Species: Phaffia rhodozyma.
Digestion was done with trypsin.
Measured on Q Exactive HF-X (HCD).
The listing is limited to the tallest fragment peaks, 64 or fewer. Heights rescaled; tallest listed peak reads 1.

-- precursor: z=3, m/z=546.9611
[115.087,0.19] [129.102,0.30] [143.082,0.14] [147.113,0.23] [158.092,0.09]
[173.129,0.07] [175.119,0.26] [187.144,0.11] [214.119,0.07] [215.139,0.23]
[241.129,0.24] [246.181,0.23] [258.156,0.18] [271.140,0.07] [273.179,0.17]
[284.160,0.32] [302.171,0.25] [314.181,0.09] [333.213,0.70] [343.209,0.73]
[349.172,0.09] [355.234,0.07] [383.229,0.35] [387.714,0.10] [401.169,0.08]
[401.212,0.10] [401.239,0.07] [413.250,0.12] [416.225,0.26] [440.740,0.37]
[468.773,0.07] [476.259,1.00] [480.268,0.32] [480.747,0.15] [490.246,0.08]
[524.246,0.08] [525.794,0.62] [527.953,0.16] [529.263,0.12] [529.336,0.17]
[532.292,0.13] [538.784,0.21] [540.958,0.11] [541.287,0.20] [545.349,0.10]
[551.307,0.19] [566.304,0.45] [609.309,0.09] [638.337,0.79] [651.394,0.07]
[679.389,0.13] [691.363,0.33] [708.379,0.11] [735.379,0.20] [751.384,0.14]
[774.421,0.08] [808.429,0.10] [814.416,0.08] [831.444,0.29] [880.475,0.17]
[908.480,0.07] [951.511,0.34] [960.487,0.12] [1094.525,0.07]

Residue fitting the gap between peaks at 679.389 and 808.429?
That is a gap of 129.040, so it matches glutamate (E) (residue mass 129.043).

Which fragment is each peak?
147.113 -> y1 | 545.349 -> y3 | 273.179 -> y3^2+ | 774.421 -> y5 | 387.714 -> y5^2+ | 831.444 -> y6 | 416.225 -> y6^2+ | 960.487 -> y7 | 480.747 -> y7^2+ | 691.363 -> y11^2+ | 258.156 -> b2 | 566.304 -> b5 | 679.389 -> b6 | 808.429 -> b7 | 490.246 -> b9^2+ | 1094.525 -> b10 | 129.102 -> y1-H2O | 814.416 -> y6-NH3 | 241.129 -> b2-NH3 | 651.394 -> a6 | 540.958 -> precursor-H2O^3+ | 541.287 -> precursor-NH3^3+

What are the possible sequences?
TRPPNLEGNDK(+114.04)RK (99%)

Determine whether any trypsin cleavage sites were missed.
1, located after R12.

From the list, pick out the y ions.
y1, y3, y5, y6, y7 and y11.